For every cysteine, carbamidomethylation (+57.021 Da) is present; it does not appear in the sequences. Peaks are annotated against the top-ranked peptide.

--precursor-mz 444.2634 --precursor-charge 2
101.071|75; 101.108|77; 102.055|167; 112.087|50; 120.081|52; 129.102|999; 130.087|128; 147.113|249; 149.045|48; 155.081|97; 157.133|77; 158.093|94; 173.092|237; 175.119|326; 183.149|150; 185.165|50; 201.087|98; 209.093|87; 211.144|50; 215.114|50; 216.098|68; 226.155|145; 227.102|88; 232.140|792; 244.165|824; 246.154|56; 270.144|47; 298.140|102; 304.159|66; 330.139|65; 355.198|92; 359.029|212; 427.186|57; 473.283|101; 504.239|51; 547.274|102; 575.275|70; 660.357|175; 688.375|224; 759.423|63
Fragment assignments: y1 = 147.113 | y2 = 244.165 | y5 = 547.274 | y6 = 660.357 | y7 = 759.423 | y1-H2O = 129.102 | y1-NH3 = 130.087 | y2-H2O = 226.155 | y3-H2O = 355.198 | b2-NH3 = 211.144 | a1 = 101.108 | imm E = 102.055
Call: KVISSEPK
Confidence in the match: high
Elemental formula: C39H70N10O13
Backbone bonds with an ion: 5 of 7
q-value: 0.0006
Neutral mass: 886.512 Da

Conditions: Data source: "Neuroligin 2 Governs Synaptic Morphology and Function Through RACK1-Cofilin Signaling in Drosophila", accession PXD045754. The biological source of the sample is Drosophila melanogaster. Sample details: extract: affinity pull-down. The sample was digested using trypsin. Instrument: Q Exactive, HCD.